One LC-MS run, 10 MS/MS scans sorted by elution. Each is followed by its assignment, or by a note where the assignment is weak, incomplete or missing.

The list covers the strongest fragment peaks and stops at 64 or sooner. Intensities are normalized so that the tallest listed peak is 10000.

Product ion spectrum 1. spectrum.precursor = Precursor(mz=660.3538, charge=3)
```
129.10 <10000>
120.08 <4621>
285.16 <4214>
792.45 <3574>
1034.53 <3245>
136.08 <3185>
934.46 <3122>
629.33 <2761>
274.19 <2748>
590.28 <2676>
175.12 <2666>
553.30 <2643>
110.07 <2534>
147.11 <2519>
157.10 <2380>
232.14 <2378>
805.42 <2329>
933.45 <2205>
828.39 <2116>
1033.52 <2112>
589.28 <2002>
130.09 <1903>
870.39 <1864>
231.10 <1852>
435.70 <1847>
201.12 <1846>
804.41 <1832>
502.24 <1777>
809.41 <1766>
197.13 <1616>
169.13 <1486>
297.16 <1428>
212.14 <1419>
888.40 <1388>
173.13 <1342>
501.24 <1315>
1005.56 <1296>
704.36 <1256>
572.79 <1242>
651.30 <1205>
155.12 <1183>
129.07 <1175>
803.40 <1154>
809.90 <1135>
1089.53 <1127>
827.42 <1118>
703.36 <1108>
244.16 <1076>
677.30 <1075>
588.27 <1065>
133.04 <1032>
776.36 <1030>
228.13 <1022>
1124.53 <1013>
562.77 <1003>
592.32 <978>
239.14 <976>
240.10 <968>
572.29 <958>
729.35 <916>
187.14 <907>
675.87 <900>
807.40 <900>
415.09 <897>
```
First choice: (+26.02)-TKSTGGAPTFNVTVTKTDK
Certainty: very weak
Ion assignments:
```
129.10 <10000> y(1)-H2O
120.08 <4621> F immonium
285.16 <4214> ?
792.45 <3574> y(7)
1034.53 <3245> ?
136.08 <3185> ?
934.46 <3122> ?
629.33 <2761> b(7)
274.19 <2748> ?
590.28 <2676> ?
175.12 <2666> ?
553.30 <2643> ?
110.07 <2534> ?
147.11 <2519> y(1)
157.10 <2380> ?
232.14 <2378> ?
805.42 <2329> ?
933.45 <2205> ?
828.39 <2116> ?
1033.52 <2112> ?
589.28 <2002> ?
130.09 <1903> y(1)-NH3
870.39 <1864> ?
231.10 <1852> ?
435.70 <1847> ?
201.12 <1846> ?
804.41 <1832> ?
502.24 <1777> ?
809.41 <1766> b(9)-H2O
197.13 <1616> ?
169.13 <1486> ?
297.16 <1428> ?
212.14 <1419> ?
888.40 <1388> ?
173.13 <1342> ?
501.24 <1315> ?
1005.56 <1296> y(9)
704.36 <1256> ?
572.79 <1242> ?
651.30 <1205> ?
155.12 <1183> ?
129.07 <1175> ?
803.40 <1154> ?
809.90 <1135> ?
1089.53 <1127> ?
827.42 <1118> b(9)
703.36 <1108> ?
244.16 <1076> ?
677.30 <1075> ?
588.27 <1065> ?
133.04 <1032> ?
776.36 <1030> ?
228.13 <1022> ?
1124.53 <1013> ?
562.77 <1003> ?
592.32 <978> y(5)
239.14 <976> b(2)-NH3
240.10 <968> ?
572.29 <958> ?
729.35 <916> ?
187.14 <907> ?
675.87 <900> y(12)++
807.40 <900> ?
415.09 <897> ?
```

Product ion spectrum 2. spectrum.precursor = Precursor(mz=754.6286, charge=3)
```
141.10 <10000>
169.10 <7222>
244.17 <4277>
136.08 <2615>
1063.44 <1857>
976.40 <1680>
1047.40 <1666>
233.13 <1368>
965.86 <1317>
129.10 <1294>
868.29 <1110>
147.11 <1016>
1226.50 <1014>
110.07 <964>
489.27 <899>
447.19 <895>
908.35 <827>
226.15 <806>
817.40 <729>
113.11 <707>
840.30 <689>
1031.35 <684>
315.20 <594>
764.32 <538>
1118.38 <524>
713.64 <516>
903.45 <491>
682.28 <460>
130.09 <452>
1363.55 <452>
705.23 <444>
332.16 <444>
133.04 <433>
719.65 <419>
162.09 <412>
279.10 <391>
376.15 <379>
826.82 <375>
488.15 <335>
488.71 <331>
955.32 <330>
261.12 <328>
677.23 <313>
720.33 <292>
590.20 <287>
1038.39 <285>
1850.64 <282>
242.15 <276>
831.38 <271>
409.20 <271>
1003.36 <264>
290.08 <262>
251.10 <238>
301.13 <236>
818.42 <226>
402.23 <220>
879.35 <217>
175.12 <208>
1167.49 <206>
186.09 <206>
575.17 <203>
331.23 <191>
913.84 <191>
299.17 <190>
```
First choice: (+26.02)-AAYDYC(+57.02)EHYSPDC(+57.02)DSSAPK
Certainty: strong
Ion assignments:
```
141.10 <10000> a(2)
169.10 <7222> b(2)
244.17 <4277> y(2)
136.08 <2615> Y immonium
1063.44 <1857> y(10)
976.40 <1680> y(9)
1047.40 <1666> y(17)++
233.13 <1368> ?
965.86 <1317> y(16)++
129.10 <1294> y(1)-H2O
868.29 <1110> ?
147.11 <1016> y(1)
1226.50 <1014> y(11)
110.07 <964> H immonium
489.27 <899> y(5)
447.19 <895> b(4)
908.35 <827> y(15)++
226.15 <806> y(2)-H2O
817.40 <729> ?
113.11 <707> ?
840.30 <689> ?
1031.35 <684> ?
315.20 <594> y(3)
764.32 <538> y(7)
1118.38 <524> ?
713.64 <516> ?
903.45 <491> ?
682.28 <460> y(12)++
130.09 <452> y(1)-NH3
1363.55 <452> y(12)
705.23 <444> ?
332.16 <444> b(3)
133.04 <433> C(cam) immonium
719.65 <419> ?
162.09 <412> ?
279.10 <391> int(YD)
376.15 <379> ?
826.82 <375> y(14)++
488.15 <335> int(PDC(+57.02)D)
488.71 <331> y(9)++
955.32 <330> ?
261.12 <328> ?
677.23 <313> ?
720.33 <292> ?
590.20 <287> int(YC(+57.02)EH)
1038.39 <285> y(17)-H2O++
1850.64 <282> ?
242.15 <276> ?
831.38 <271> ?
409.20 <271> ?
1003.36 <264> ?
290.08 <262> int(C(+57.02)E)
251.10 <238> int(YS)
301.13 <236> int(HY)
818.42 <226> ?
402.23 <220> y(4)
879.35 <217> y(8)
175.12 <208> ?
1167.49 <206> ?
186.09 <206> ?
575.17 <203> int(PDC(+57.02)DS)
331.23 <191> ?
913.84 <191> ?
299.17 <190> ?
```

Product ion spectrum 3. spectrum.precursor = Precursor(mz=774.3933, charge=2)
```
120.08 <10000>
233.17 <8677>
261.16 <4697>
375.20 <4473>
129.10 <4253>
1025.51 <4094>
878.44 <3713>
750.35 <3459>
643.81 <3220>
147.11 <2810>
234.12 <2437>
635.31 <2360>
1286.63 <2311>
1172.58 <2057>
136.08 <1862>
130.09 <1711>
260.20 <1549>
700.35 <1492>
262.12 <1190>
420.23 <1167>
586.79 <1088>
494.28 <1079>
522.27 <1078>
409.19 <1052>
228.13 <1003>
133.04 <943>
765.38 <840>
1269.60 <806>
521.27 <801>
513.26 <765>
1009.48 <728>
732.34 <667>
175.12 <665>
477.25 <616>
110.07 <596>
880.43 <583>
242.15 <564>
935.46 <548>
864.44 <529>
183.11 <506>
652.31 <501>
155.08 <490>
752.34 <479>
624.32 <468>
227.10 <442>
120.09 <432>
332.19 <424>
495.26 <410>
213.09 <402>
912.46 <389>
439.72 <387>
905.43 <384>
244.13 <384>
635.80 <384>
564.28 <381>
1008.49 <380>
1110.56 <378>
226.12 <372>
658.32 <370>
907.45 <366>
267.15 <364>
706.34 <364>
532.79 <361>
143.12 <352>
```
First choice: FLNFFKDNTC(+57.02)LK with an M+1 precursor
Certainty: very strong
Ion assignments:
```
120.08 <10000> F immonium
233.17 <8677> a(2)
261.16 <4697> b(2)
375.20 <4473> b(3)
129.10 <4253> y(1)-H2O
1025.51 <4094> y(8)
878.44 <3713> y(7)
750.35 <3459> y(6)
643.81 <3220> y(10)++
147.11 <2810> y(1)
234.12 <2437> int(NF-CO)
635.31 <2360> y(5)
1286.63 <2311> y(10)
1172.58 <2057> y(9)
136.08 <1862> ?
130.09 <1711> y(1)-NH3
260.20 <1549> y(2)
700.35 <1492> y(11)++
262.12 <1190> int(NF)
420.23 <1167> y(3)
586.79 <1088> y(9)++
494.28 <1079> a(4)
522.27 <1078> b(4)
409.19 <1052> int(NFF)
228.13 <1003> int(LN)
133.04 <943> C(cam) immonium
765.38 <840> prec-NH3++
1269.60 <806> ?
521.27 <801> y(4)
513.26 <765> y(8)++
1009.48 <728> b(8)-NH3
732.34 <667> y(6)-H2O
175.12 <665> ?
477.25 <616> ?
110.07 <596> ?
880.43 <583> ?
242.15 <564> ?
935.46 <548> ?
864.44 <529> ?
183.11 <506> ?
652.31 <501> b(5)-NH3
155.08 <490> ?
752.34 <479> ?
624.32 <468> ?
227.10 <442> ?
120.09 <432> ?
332.19 <424> ?
495.26 <410> ?
213.09 <402> ?
912.46 <389> b(7)
439.72 <387> y(7)++
905.43 <384> ?
244.13 <384> int(KD)
635.80 <384> ?
564.28 <381> b(9)++
1008.49 <380> b(8)-H2O
1110.56 <378> ?
226.12 <372> ?
658.32 <370> ?
907.45 <366> ?
267.15 <364> ?
706.34 <364> ?
532.79 <361> ?
143.12 <352> ?
```

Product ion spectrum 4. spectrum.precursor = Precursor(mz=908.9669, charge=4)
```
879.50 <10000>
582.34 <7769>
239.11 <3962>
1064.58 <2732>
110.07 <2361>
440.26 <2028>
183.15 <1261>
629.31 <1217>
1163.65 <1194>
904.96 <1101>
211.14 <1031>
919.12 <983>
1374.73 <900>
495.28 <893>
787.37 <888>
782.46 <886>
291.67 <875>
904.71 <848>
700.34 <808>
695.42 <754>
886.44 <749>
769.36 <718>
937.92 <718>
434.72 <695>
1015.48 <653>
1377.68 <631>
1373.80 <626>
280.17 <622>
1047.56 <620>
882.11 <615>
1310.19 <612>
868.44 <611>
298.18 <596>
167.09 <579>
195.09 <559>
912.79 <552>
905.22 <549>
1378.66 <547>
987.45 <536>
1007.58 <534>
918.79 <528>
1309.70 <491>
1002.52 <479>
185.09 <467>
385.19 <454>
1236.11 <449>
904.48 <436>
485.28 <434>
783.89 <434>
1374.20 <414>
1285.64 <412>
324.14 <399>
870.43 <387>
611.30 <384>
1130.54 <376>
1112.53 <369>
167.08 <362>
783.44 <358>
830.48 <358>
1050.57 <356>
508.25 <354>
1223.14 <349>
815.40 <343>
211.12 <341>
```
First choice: HTFSGVASVESSSGEAFH(+57.02)VGKTPIVGQPSIPGGPVR
Certainty: weak
Ion assignments:
```
879.50 <10000> y(9)
582.34 <7769> y(6)
239.11 <3962> b(2)
1064.58 <2732> y(11)
110.07 <2361> H immonium
440.26 <2028> y(9)++
183.15 <1261> int(PI-CO)
629.31 <1217> b(6)
1163.65 <1194> y(12)
904.96 <1101> prec-NH3++++ iso1
211.14 <1031> int(PI)
919.12 <983> b(27)+++ iso1
1374.73 <900> ?
495.28 <893> y(10)-H2O++
787.37 <888> b(8)
782.46 <886> y(8)
291.67 <875> y(6)++
904.71 <848> prec-NH3++++
700.34 <808> b(7)
695.42 <754> y(7)
886.44 <749> b(9)
769.36 <718> b(8)-H2O
937.92 <718> b(18)++
434.72 <695> b(9)-H2O++
1015.48 <653> b(10)
1377.68 <631> b(27)++
1373.80 <626> y(14)
280.17 <622> int(PSI-H2O)
1047.56 <620> y(11)-NH3
882.11 <615> ?
1310.19 <612> ?
868.44 <611> b(9)-H2O
298.18 <596> int(PSI)
167.09 <579> ?
195.09 <559> ?
912.79 <552> ?
905.22 <549> ?
1378.66 <547> ?
987.45 <536> b(19)++
1007.58 <534> y(10)
918.79 <528> b(27)+++
1309.70 <491> y(26)++
1002.52 <479> ?
185.09 <467> int(PS)
385.19 <454> b(8)-H2O++
1236.11 <449> ?
904.48 <436> ?
485.28 <434> y(5)
783.89 <434> ?
1374.20 <414> y(27)++
1285.64 <412> ?
324.14 <399> ?
870.43 <387> ?
611.30 <384> b(6)-H2O
1130.54 <376> b(22)++
1112.53 <369> ?
167.08 <362> int(PS-H2O)
783.44 <358> ?
830.48 <358> y(17)++
1050.57 <356> y(20)++
508.25 <354> b(10)++
1223.14 <349> ?
815.40 <343> ?
211.12 <341> a(2)
```

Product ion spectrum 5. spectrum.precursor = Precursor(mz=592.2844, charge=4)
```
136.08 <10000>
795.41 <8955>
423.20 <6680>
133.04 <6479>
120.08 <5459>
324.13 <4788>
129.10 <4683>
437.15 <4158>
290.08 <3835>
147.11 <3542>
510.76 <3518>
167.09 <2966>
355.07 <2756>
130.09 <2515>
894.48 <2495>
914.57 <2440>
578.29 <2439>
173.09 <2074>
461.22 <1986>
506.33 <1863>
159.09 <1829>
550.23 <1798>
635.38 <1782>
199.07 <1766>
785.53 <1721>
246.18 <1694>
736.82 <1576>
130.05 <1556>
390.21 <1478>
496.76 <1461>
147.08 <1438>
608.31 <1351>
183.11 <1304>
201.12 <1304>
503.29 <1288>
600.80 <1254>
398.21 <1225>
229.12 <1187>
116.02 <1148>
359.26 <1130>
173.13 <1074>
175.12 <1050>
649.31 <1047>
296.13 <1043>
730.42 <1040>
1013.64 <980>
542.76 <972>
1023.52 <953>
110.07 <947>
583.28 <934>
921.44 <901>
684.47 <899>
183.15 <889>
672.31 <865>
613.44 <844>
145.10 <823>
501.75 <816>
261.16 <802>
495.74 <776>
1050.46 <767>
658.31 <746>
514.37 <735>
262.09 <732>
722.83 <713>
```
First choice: (+57.02)-HEVPAKSDVYC(+57.02)EVC(+57.02)EFLVK
Certainty: very weak
Competing matches: H(+57.02)EVPAKSDVYC(+57.02)EVC(+57.02)EFLVK - very weak
Ion assignments, assuming the first:
```
136.08 <10000> Y immonium
795.41 <8955> y(6)
423.20 <6680> b(3)
133.04 <6479> C(cam) immonium
120.08 <5459> F immonium
324.13 <4788> b(2)
129.10 <4683> y(1)-H2O
437.15 <4158> int(C(+57.02)EF)
290.08 <3835> int(C(+57.02)E)
147.11 <3542> y(1)
510.76 <3518> b(9)++
167.09 <2966> a(1)
355.07 <2756> ?
130.09 <2515> y(1)-NH3
894.48 <2495> y(7)
914.57 <2440> ?
578.29 <2439> ?
173.09 <2074> ?
461.22 <1986> b(8)++
506.33 <1863> y(4)
159.09 <1829> ?
550.23 <1798> int(C(+57.02)EFL)
635.38 <1782> y(5)
199.07 <1766> ?
785.53 <1721> ?
246.18 <1694> y(2)
736.82 <1576> b(12)++
130.05 <1556> ?
390.21 <1478> ?
496.76 <1461> ?
147.08 <1438> ?
608.31 <1351> ?
183.11 <1304> ?
201.12 <1304> int(EV-CO)
503.29 <1288> ?
600.80 <1254> ?
398.21 <1225> y(6)++
229.12 <1187> int(EV)
116.02 <1148> ?
359.26 <1130> y(3)
173.13 <1074> ?
175.12 <1050> ?
649.31 <1047> ?
296.13 <1043> a(2)
730.42 <1040> ?
1013.64 <980> ?
542.76 <972> ?
1023.52 <953> y(8)
110.07 <947> H immonium
583.28 <934> b(10)-H2O++
921.44 <901> b(8)
684.47 <899> ?
183.15 <889> ?
672.31 <865> b(11)++
613.44 <844> ?
145.10 <823> ?
501.75 <816> b(9)-H2O++
261.16 <802> int(FL)
495.74 <776> ?
1050.46 <767> ?
658.31 <746> ?
514.37 <735> ?
262.09 <732> int(C(+57.02)E-CO)
722.83 <713> ?
```

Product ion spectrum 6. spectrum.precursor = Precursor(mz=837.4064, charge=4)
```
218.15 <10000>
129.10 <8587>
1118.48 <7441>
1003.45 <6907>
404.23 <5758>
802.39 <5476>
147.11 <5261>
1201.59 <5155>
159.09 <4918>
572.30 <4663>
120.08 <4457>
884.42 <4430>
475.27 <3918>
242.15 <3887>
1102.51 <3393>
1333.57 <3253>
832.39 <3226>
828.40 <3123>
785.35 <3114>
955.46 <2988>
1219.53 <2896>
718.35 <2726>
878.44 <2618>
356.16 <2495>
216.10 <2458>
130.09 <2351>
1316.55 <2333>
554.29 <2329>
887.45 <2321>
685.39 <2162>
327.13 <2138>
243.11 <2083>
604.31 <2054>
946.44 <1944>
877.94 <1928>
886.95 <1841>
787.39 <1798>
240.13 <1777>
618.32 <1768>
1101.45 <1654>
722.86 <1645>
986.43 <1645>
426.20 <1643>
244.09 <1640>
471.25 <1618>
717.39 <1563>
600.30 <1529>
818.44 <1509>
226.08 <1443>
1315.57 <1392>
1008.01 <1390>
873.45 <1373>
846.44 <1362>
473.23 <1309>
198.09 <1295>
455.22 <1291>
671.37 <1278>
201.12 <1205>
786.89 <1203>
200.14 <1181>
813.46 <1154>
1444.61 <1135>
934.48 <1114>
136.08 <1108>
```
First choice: C(+39.99)LVEKGDVAFVKDQTVIQNTDGNNNEAWAK
Certainty: moderate
Ion assignments:
```
218.15 <10000> y(2)
129.10 <8587> y(1)-H2O
1118.48 <7441> y(10)
1003.45 <6907> y(9)
404.23 <5758> y(3)
802.39 <5476> ?
147.11 <5261> y(1)
1201.59 <5155> b(11)
159.09 <4918> W immonium
572.30 <4663> ?
120.08 <4457> F immonium
884.42 <4430> b(8)
475.27 <3918> y(4)
242.15 <3887> int(IQ)
1102.51 <3393> b(10)
1333.57 <3253> y(12)
832.39 <3226> y(7)
828.40 <3123> b(15)-H2O++
785.35 <3114> b(7)
955.46 <2988> b(9)
1219.53 <2896> y(11)
718.35 <2726> y(6)
878.44 <2618> b(16)-NH3++
356.16 <2495> b(3)
216.10 <2458> int(NT)
130.09 <2351> y(1)-NH3
1316.55 <2333> y(12)-NH3
554.29 <2329> ?
887.45 <2321> b(16)++ iso1
685.39 <2162> ?
327.13 <2138> ?
243.11 <2083> int(QN)
604.31 <2054> y(5)
946.44 <1944> y(8)
877.94 <1928> b(16)-H2O++
886.95 <1841> b(16)++
787.39 <1798> b(14)++ iso1
240.13 <1777> ?
618.32 <1768> ?
1101.45 <1654> y(10)-NH3
722.86 <1645> b(13)++
986.43 <1645> y(9)-NH3
426.20 <1643> ?
244.09 <1640> int(DQ)
471.25 <1618> int(VKDQ)
717.39 <1563> ?
600.30 <1529> ?
818.44 <1509> ?
226.08 <1443> ?
1315.57 <1392> y(12)-H2O
1008.01 <1390> ?
873.45 <1373> ?
846.44 <1362> ?
473.23 <1309> int(KDQT)
198.09 <1295> int(NT-H2O)
455.22 <1291> ?
671.37 <1278> ?
201.12 <1205> y(2)-NH3
786.89 <1203> b(14)++
200.14 <1181> y(2)-H2O
813.46 <1154> ?
1444.61 <1135> y(13)-NH3
934.48 <1114> b(17)-H2O++
136.08 <1108> ?
```

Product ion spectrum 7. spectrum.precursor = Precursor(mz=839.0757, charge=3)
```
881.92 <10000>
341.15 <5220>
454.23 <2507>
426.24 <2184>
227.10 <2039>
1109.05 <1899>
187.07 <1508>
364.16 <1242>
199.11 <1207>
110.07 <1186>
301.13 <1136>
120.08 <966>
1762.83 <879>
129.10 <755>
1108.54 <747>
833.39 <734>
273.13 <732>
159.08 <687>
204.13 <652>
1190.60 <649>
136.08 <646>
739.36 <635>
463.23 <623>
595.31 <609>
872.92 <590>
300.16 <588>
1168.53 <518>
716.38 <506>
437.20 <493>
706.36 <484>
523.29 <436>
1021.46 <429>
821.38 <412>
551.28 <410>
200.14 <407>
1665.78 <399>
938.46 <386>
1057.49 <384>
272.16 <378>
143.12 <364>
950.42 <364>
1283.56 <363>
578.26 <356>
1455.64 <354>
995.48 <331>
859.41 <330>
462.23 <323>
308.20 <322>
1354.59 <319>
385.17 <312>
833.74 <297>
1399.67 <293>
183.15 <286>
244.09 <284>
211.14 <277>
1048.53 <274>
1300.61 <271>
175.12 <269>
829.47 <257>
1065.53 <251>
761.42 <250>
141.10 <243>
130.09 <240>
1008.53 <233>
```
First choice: unidentified

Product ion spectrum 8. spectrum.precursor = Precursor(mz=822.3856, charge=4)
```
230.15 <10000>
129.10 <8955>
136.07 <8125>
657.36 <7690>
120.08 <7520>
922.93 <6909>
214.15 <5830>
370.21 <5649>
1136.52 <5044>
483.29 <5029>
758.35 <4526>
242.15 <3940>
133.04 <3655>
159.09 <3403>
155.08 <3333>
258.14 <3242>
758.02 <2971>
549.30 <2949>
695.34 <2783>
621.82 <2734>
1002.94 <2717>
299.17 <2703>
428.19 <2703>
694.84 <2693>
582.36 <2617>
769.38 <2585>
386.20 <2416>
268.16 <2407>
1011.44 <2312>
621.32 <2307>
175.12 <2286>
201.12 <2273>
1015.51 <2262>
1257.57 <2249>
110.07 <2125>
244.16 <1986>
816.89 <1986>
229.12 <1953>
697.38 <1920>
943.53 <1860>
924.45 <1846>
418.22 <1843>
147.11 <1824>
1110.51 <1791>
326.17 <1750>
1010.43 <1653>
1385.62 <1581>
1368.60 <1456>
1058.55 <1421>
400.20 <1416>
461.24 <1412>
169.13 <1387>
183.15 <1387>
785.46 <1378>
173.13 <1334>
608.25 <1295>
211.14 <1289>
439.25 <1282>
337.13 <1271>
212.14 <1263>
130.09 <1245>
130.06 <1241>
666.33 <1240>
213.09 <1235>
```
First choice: (+57.02)-ALGALVDSC(+57.02)APGLC(+57.02)PDWDSWDASKPVTNAR
Certainty: moderate
Ion assignments:
```
230.15 <10000> ?
129.10 <8955> ?
136.07 <8125> ?
657.36 <7690> y(6)
120.08 <7520> ?
922.93 <6909> y(16)++
214.15 <5830> a(2)
370.21 <5649> b(4)
1136.52 <5044> y(20)++
483.29 <5029> b(5)
758.35 <4526> y(20)+++ iso1
242.15 <3940> b(2)
133.04 <3655> C(cam) immonium
159.09 <3403> W immonium
155.08 <3333> ?
258.14 <3242> ?
758.02 <2971> y(20)+++
549.30 <2949> ?
695.34 <2783> ?
621.82 <2734> ?
1002.94 <2717> y(17)++
299.17 <2703> b(3)
428.19 <2703> int(PGLC(+57.02))
694.84 <2693> ?
582.36 <2617> b(6)
769.38 <2585> ?
386.20 <2416> int(VTNA)
268.16 <2407> int(PGL)
1011.44 <2312> ?
621.32 <2307> ?
175.12 <2286> y(1)
201.12 <2273> ?
1015.51 <2262> ?
1257.57 <2249> ?
110.07 <2125> ?
244.16 <1986> ?
816.89 <1986> y(14)++
229.12 <1953> ?
697.38 <1920> b(7)
943.53 <1860> y(9)
924.45 <1846> ?
418.22 <1843> ?
147.11 <1824> ?
1110.51 <1791> ?
326.17 <1750> ?
1010.43 <1653> ?
1385.62 <1581> ?
1368.60 <1456> ?
1058.55 <1421> y(10)
400.20 <1416> ?
461.24 <1412> y(4)
169.13 <1387> ?
183.15 <1387> ?
785.46 <1378> y(7)
173.13 <1334> ?
608.25 <1295> ?
211.14 <1289> ?
439.25 <1282> ?
337.13 <1271> ?
212.14 <1263> ?
130.09 <1245> ?
130.06 <1241> ?
666.33 <1240> y(12)++
213.09 <1235> ?
```

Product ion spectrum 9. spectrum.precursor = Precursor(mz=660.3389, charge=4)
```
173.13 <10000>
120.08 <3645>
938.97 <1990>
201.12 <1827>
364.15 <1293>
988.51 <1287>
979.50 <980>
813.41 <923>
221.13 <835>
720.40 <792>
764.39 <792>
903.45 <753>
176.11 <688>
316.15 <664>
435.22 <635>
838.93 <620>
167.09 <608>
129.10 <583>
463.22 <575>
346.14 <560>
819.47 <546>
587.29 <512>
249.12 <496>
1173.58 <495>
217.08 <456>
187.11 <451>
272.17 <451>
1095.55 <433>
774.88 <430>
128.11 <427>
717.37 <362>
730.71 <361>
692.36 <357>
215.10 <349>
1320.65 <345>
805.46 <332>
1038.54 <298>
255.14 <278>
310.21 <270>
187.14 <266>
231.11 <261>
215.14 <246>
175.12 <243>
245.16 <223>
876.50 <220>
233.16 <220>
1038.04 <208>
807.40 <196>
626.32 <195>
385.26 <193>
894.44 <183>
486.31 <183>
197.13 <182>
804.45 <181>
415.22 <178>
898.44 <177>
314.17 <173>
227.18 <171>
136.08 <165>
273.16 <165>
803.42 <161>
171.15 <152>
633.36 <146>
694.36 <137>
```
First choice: SLFTDVVAEKDLFH(+57.02)C(+57.02)VSFTLPR
Certainty: moderate
Ion assignments:
```
173.13 <10000> a(2)
120.08 <3645> F immonium
938.97 <1990> y(15)++
201.12 <1827> b(2)
364.15 <1293> int(FTD)
988.51 <1287> y(16)++
979.50 <980> y(8)
813.41 <923> y(20)+++
221.13 <835> int(FT-CO)
720.40 <792> y(6)
764.39 <792> y(19)+++
903.45 <753> y(14)++
176.11 <688> ?
316.15 <664> int(TDV)
435.22 <635> int(VSFT)
838.93 <620> y(13)++
167.09 <608> ?
129.10 <583> ?
463.22 <575> int(FTDV)
346.14 <560> int(FTD-H2O)
819.47 <546> y(7)
587.29 <512> y(9)++
249.12 <496> int(FT)
1173.58 <495> y(9)
217.08 <456> int(TD)
187.11 <451> int(VS)
272.17 <451> y(2)
1095.55 <433> y(18)++
774.88 <430> y(12)++
128.11 <427> ?
717.37 <362> y(11)++
730.71 <361> y(18)+++
692.36 <357> y(17)+++
215.10 <349> int(DV)
1320.65 <345> y(10)
805.46 <332> ?
1038.54 <298> y(17)++ iso1
255.14 <278> y(2)-NH3
310.21 <270> ?
187.14 <266> int(TL-CO)
231.11 <261> int(FT-H2O)
215.14 <246> int(TL)
175.12 <243> y(1)
245.16 <223> ?
876.50 <220> ?
233.16 <220> ?
1038.04 <208> y(17)++
807.40 <196> ?
626.32 <195> y(15)+++
385.26 <193> y(3)
894.44 <183> y(14)-H2O++
486.31 <183> ?
197.13 <182> int(TL-H2O)
804.45 <181> ?
415.22 <178> ?
898.44 <177> ?
314.17 <173> int(DVV)
227.18 <171> ?
136.08 <165> ?
273.16 <165> ?
803.42 <161> ?
171.15 <152> ?
633.36 <146> ?
694.36 <137> ?
```

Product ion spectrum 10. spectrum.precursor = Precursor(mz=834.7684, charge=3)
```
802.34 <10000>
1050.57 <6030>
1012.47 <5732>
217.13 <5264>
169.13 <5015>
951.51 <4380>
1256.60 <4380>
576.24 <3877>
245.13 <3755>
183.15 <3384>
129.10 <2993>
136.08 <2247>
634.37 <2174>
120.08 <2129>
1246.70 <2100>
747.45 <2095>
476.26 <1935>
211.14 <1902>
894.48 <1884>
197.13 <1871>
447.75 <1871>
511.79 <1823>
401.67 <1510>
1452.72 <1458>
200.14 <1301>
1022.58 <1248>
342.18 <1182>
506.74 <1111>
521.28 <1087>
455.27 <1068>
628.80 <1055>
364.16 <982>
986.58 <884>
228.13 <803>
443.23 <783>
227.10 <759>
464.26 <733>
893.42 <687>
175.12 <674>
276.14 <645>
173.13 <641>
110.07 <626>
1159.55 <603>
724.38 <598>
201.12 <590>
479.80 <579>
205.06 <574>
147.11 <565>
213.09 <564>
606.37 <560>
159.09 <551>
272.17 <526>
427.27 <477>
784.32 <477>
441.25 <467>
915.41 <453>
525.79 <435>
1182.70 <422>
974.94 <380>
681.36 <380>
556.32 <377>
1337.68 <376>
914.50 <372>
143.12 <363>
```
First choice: (+57.02)-AVVHGILM(+15.99)GVPVPFPIPEPDGC(+57.02)K
Certainty: very weak
Competing matches: AVVH(+57.02)GILM(+15.99)GVPVPFPIPEPDGC(+57.02)K - very weak
Ion assignments, assuming the first:
```
802.34 <10000> y(7)
1050.57 <6030> b(10)
1012.47 <5732> y(9)
217.13 <5264> int(PF-CO)
169.13 <5015> int(VP-CO)
951.51 <4380> b(9)
1256.60 <4380> y(11)
576.24 <3877> y(5)
245.13 <3755> int(PF)
183.15 <3384> int(PI-CO)
129.10 <2993> y(1)-H2O
136.08 <2247> ?
634.37 <2174> b(6)
120.08 <2129> F immonium
1246.70 <2100> b(12)
747.45 <2095> b(7)
476.26 <1935> b(9)++
211.14 <1902> int(PI)
894.48 <1884> b(8)
197.13 <1871> int(VP)
447.75 <1871> b(8)++
511.79 <1823> ?
401.67 <1510> y(7)++
1452.72 <1458> y(13)
200.14 <1301> a(2)
1022.58 <1248> a(10)
342.18 <1182> int(PFP)
506.74 <1111> y(9)++
521.28 <1087> b(5)
455.27 <1068> int(PFPI)
628.80 <1055> y(11)++
364.16 <982> y(3)
986.58 <884> b(10)-CH4SO
228.13 <803> b(2)
443.23 <783> ?
227.10 <759> int(PE)
464.26 <733> b(4)
893.42 <687> ?
175.12 <674> ?
276.14 <645> ?
173.13 <641> ?
110.07 <626> H immonium
1159.55 <603> y(10)
724.38 <598> ?
201.12 <590> ?
479.80 <579> ?
205.06 <574> int(M(+15.99)G)
147.11 <565> y(1)
213.09 <564> int(PD)
606.37 <560> a(6)
159.09 <551> ?
272.17 <526> ?
427.27 <477> ?
784.32 <477> y(7)-H2O
441.25 <467> int(PVPF)
915.41 <453> ?
525.79 <435> b(10)++
1182.70 <422> b(12)-CH4SO
974.94 <380> ?
681.36 <380> int(PFPIPE)
556.32 <377> ?
1337.68 <376> ?
914.50 <372> ?
143.12 <363> ?
```

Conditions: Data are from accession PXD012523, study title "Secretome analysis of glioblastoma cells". The sample was taken from Homo sapiens. Recorded for this sample: strain: LN308 glioblastoma cell line; material: conditioned medium (secretome); medium: serum-free DMEM; extract: ethanol-precipitated proteins, tryptic digest. The protease used was trypsin. Recorded with HCD fragmentation (instrument: Q Exactive).